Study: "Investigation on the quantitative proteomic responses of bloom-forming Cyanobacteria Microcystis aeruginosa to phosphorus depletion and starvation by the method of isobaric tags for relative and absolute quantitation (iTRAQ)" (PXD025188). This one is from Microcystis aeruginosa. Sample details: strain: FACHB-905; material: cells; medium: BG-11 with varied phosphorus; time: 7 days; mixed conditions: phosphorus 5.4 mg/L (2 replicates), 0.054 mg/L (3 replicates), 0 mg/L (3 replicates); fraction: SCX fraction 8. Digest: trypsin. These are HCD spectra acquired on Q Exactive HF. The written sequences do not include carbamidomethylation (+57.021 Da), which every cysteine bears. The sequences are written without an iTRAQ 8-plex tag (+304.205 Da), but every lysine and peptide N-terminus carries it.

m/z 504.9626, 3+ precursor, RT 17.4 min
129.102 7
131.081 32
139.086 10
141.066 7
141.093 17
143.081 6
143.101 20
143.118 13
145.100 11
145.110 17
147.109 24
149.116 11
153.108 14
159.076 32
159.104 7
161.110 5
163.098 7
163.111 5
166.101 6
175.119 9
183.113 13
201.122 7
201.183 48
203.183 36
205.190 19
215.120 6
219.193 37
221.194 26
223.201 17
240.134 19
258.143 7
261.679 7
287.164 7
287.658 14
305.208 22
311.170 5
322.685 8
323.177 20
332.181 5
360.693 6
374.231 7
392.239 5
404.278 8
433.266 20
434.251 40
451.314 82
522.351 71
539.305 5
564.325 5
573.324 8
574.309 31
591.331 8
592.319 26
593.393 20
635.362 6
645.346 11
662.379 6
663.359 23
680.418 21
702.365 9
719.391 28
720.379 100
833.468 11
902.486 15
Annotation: y1 +K 451.314, y2 +A 522.351, y2^2+ 261.679, y3 +A 593.393, y4 +S 680.418, b1 +Q(deam) 434.251, b3 +AS 592.319, b4 +A 663.359, b5 +G 720.379, b6 +L 833.468, b3-18 574.309, b4-18 645.346, b5-18 702.365, b7-18 902.486, a3 564.325, a4 635.362, AS-28 internal 131.081, AS-18 internal 141.066, AA internal 143.081, AS internal 159.076, LS-18 internal 183.113, LS internal 201.122, GLS-18 internal 240.134, GLS internal 258.143, whole tag 305.208
Ranked matches:
- Q(deam)ASAGLSAAK | 99%
Intensity explained: 54% | From protein: Phycocyanin alpha subunit (cpcA1, B0JHB6)